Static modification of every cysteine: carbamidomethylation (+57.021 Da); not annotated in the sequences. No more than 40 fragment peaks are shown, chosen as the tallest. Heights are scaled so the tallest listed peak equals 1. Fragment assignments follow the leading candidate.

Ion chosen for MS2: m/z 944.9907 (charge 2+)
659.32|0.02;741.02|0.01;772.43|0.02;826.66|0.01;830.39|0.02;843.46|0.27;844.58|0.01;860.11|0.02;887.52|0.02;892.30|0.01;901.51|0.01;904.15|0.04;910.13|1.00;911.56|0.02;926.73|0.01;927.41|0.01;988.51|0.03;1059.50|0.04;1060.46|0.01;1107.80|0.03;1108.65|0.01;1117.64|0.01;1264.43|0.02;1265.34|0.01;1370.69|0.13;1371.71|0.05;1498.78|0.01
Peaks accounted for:
659.32  y6
772.43  y7
830.39  b8
901.51  b9
988.51  y9
1059.50  y10
1060.46  y10 isotope
1370.69  y13
1371.71  y13 isotope
Shortlist:
1. AVGYQPTLATDLGGLQER, fairly high, 90%
Mods: none; Formula: C82H133N23O28; Calculated monoisotopic mass: 1887.9690 Da; Precursor error: -1.2 ppm; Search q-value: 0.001; Measured neutral mass: 1887.967 Da; Termini: one end was not made by the enzyme; Residues whose order the peaks leave open: A1-Q5, P6-L8, T10-D11, G13-R18

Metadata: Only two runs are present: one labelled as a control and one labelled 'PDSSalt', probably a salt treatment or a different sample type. Digestion protease: trypsin. Precursors were fragmented using CID. Fragment m/z values are accurate only to about 0.5.